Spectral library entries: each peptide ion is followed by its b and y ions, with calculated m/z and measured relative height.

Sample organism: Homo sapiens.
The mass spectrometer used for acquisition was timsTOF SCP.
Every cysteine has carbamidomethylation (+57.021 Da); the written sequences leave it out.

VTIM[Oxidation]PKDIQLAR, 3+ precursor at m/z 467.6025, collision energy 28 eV
422.26,77 (y7++);
470.78,66 (y8++);
487.30,55 (y4);
521.78,82 (b9++);
544.30,100 (y9++);
600.38,59 (y5);
600.84,92 (y10++);
715.41,37 (y6);
801.42,47 (b7);
843.50,54 (y7);
940.56,54 (y8)

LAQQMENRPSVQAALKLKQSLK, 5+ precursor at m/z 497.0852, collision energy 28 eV
313.19,44 (b3);
347.23,35 (y3);
422.78,80 (y7++);
475.29,48 (y4);
479.33,100 (y8++);
550.36,59 (y10++);
572.29,44 (b5);
603.38,41 (y5);
614.39,62 (y11++);
716.47,35 (y6);
844.56,33 (y7);
957.65,23 (y8);
1028.68,38 (y9)

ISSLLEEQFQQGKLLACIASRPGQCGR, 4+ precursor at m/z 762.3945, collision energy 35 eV
201.12,19 (b2);
288.16,100 (b3);
392.17,12 (y3);
401.24,55 (b4);
459.22,24 (y8++);
494.74,18 (y9++);
514.32,20 (b5);
551.28,14 (y10++);
631.30,25 (y11++);
643.37,11 (b6);
666.82,34 (y12++);
674.30,20 (y6);
723.36,14 (y13++);
772.41,7 (b7);
779.90,45 (y14++);
801.43,7 (b14++);
830.40,8 (y7);
843.95,11 (y15++);
872.46,26 (y16++);
893.49,9 (b16++);
900.47,13 (b8);
917.44,8 (y8);
936.49,15 (y17++);
973.51,28 (b17++);
1000.52,22 (y18++);
1030.05,15 (b18++);
1074.05,4 (y19++);
1101.56,5 (y10);
1175.59,2 (b10);
1202.60,13 (y21++)

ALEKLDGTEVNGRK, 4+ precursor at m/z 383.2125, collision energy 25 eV
360.24,35 (y3);
402.22,16 (y7++);
430.73,24 (y8++);
442.27,17 (b4);
474.28,100 (y4);
488.25,24 (y9++);
544.79,22 (y10++);
573.35,30 (y5);
670.38,6 (b6);
673.36,7 (y12++);
702.39,20 (y6);
803.44,22 (y7);
860.46,20 (y8);
957.49,15 (b9);
975.49,7 (y9)

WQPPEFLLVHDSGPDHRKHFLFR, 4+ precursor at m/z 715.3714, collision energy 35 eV
315.15,39 (b2);
322.19,21 (y2);
502.30,11 (y7++);
570.83,100 (y8++);
676.87,15 (y10++);
719.40,17 (y5);
725.36,14 (b12++);
748.90,21 (y12++);
785.36,7 (b6);
806.41,22 (y13++);
874.94,16 (y14++);
924.47,15 (y15++);
981.02,12 (y16++)

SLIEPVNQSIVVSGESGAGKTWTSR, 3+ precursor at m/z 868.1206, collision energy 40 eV
201.12,92 (b2);
314.21,56 (b3);
443.25,94 (b4);
482.25,100 (y9++);
525.77,56 (y10++);
540.30,85 (b5);
549.28,41 (y4);
590.29,55 (y11++);
650.33,10 (y5);
662.32,69 (y13++);
711.85,59 (y14++);
761.39,71 (y15++);
778.42,21 (y6);
835.44,45 (y7);
861.44,34 (y17++);
925.47,44 (y18++);
963.50,69 (y9);
982.50,56 (y19++);
1032.03,22 (y20++);
1080.56,40 (y21++);
1081.59,35 (b10);
1145.08,59 (y22++);
1179.58,23 (y11);
1323.63,19 (y13)

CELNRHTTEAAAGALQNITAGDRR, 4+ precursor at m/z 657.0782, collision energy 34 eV
252.14,37 (y4++);
290.08,50 (b2);
331.22,69 (y2);
337.16,71 (b5++);
338.18,96 (y6++);
394.72,70 (y7++);
403.16,72 (b3);
405.69,60 (b6++);
451.74,56 (y8++);
456.21,54 (b7++);
503.27,59 (y4);
506.74,46 (b8++);
515.77,78 (y9++);
517.21,21 (b4);
571.26,99 (b9++);
572.32,89 (y10++);
574.31,17 (y5);
606.77,34 (b10++);
607.83,92 (y11++);
636.34,100 (y12++);
642.29,64 (b11++);
671.86,74 (y13++);
673.31,62 (b5);
675.35,38 (y6);
677.81,52 (b12++);
706.32,95 (b13++);
707.38,92 (y14++);
742.90,83 (y15++);
788.44,32 (y7);
807.42,58 (y16++);
810.37,33 (b6);
857.95,70 (y17++);
902.48,41 (y8);
919.43,34 (b17++);
1148.04,35 (b22++);
1411.64,20 (b13)

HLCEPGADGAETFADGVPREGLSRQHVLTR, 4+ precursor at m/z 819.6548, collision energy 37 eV
251.15,55 (b2);
411.18,68 (b3);
504.71,86 (b10++);
540.22,100 (b4);
625.38,49 (y5);
824.47,72 (y14++);
852.98,62 (y15++);
1008.42,54 (b10)

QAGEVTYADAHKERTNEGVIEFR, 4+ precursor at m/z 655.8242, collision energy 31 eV
257.12,25 (b3);
282.66,18 (y4++);
322.19,100 (y2);
386.17,29 (b4);
451.23,20 (y3);
485.24,9 (b5);
564.31,18 (y4);
586.28,24 (b6);
610.82,13 (y10++);
636.30,18 (b12++);
663.38,15 (y5);
675.34,34 (y11++);
700.83,12 (b13++);
720.40,33 (y6);
739.39,39 (y12++);
749.35,14 (b7);
807.92,14 (y13++);
843.44,34 (y14++);
849.45,21 (y7);
900.95,32 (y15++);
935.41,16 (b9);
936.47,25 (y16++);
963.49,20 (y8);
1018.00,27 (y17++);
1064.54,17 (y9);
1068.53,13 (y18++);
1220.64,9 (y10)

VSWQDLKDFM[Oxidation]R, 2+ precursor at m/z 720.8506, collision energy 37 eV
373.19,61 (b3);
469.22,68 (y3);
501.25,46 (b4);
584.25,93 (y4);
616.27,96 (b5);
712.34,100 (y5);
729.36,51 (b6);
825.43,60 (y6);
857.45,72 (b7);
940.46,72 (y7);
972.48,96 (b8);
1068.51,65 (y8)